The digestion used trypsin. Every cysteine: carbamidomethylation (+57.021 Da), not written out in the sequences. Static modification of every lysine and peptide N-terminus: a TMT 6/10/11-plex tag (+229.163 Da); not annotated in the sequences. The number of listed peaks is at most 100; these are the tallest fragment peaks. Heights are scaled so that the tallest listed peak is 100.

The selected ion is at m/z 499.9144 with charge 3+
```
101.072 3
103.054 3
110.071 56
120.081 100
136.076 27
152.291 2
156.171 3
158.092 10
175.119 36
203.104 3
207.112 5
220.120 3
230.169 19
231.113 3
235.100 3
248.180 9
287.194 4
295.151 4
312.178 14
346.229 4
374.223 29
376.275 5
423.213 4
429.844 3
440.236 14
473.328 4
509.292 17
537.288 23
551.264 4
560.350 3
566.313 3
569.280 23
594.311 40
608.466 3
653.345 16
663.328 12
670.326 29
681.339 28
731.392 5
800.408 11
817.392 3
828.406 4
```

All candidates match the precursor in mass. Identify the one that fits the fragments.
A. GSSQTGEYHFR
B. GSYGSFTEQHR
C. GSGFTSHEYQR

Result: B, GSYGSFTEQHR. Matched b and y ions by option: 3 for A, 12 for B and 3 for C.

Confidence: near certain, 99%
Assigned peaks:
175.119  y1
312.178  y2
440.236  y3
569.280  y4
670.326  y5
817.392  y6
287.194  b1
374.223  b2
537.288  b3
594.311  b4
681.339  b5
828.406  b6
158.092  y1-NH3
295.151  y2-NH3
423.213  y3-NH3
551.264  y4-H2O
663.328  b5-H2O
346.229  a2
509.292  a3
566.313  a4
653.345  a5
800.408  a6
101.072  imm(Q)
110.071  imm(H)
120.081  imm(F)
136.076  imm(Y)
230.169  whole tag